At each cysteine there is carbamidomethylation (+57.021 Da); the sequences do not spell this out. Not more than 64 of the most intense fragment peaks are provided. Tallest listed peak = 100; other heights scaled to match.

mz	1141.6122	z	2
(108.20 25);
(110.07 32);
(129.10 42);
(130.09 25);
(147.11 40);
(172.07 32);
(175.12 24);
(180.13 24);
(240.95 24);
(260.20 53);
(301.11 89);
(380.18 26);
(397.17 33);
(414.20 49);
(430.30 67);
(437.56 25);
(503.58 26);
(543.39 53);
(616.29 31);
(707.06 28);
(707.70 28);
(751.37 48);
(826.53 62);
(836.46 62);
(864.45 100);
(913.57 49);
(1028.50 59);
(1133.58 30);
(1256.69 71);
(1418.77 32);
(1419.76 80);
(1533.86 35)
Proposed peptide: GNELISHLYNPMSPSVLGLIK
Posterior probability: 0.99
Chemical formula: C103H168N26O30S; Bond coverage: 11 of 20; Precursor neutral mass: 2281.210 Da
Fragment annotation:
(108.20 25) "n/a";
(110.07 32) "Imm-H";
(129.10 42) "y1-H2O";
(130.09 25) "y1-NH3";
(147.11 40) "y1";
(172.07 32) "b2";
(175.12 24) "n/a";
(180.13 24) "n/a";
(240.95 24) "n/a";
(260.20 53) "y2";
(301.11 89) "b3";
(380.18 26) "n/a";
(397.17 33) "b4-NH3";
(414.20 49) "b4";
(430.30 67) "y4";
(437.56 25) "n/a";
(503.58 26) "n/a";
(543.39 53) "y5";
(616.29 31) "n/a";
(707.06 28) "n/a";
(707.70 28) "n/a";
(751.37 48) "b7";
(826.53 62) "y8";
(836.46 62) "a8";
(864.45 100) "b8";
(913.57 49) "y9";
(1028.50 59) "n/a";
(1133.58 30) "n/a";
(1256.69 71) "n/a";
(1418.77 32) "y13";
(1419.76 80) "n/a";
(1533.86 35) "n/a"

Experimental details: For digestion, trypsin was used. The instrument used was Q Exactive HF-X.